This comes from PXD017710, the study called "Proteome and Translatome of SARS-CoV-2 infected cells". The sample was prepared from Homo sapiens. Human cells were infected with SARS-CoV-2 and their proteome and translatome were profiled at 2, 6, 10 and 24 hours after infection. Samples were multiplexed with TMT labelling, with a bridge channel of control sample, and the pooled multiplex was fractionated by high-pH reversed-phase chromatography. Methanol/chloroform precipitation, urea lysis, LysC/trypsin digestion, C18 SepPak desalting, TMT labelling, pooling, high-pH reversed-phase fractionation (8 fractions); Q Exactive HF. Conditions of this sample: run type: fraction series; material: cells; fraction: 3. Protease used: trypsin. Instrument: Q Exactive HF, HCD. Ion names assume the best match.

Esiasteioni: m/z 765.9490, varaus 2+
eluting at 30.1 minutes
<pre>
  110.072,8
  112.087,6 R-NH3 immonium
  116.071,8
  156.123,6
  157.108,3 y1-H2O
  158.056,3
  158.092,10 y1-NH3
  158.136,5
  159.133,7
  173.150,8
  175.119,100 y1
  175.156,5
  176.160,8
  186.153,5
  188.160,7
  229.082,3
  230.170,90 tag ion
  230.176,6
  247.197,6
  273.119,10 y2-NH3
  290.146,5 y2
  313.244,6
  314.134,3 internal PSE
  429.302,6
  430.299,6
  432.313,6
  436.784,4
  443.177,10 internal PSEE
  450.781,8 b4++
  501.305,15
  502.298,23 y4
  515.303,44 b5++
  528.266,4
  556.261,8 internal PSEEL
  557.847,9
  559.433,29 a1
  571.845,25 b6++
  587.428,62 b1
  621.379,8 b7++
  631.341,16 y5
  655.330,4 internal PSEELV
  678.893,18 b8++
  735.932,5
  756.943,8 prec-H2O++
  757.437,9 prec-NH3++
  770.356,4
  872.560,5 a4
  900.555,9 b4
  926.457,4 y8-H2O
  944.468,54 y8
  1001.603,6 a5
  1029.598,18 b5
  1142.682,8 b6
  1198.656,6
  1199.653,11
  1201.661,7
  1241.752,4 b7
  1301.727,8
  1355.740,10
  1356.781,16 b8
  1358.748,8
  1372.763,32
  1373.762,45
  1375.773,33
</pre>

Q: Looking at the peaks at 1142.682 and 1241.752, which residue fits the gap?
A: The gap amounts to 99.070; the matching residue is valine (V) at residue mass 99.068.

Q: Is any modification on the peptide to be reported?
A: Yes, list a TMT 6/10/11-plex tag on the N-terminus and a TMT 6/10/11-plex tag on K1.

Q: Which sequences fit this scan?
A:
1. [TMT6plex]-K[TMT6plex]PSEELVDR (confident)

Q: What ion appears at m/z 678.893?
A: m/z 678.893 is b8++: the first 8 residues (KPSEELVD), charge 2+.

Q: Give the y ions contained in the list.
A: y1, y2, y4, y5 and y8.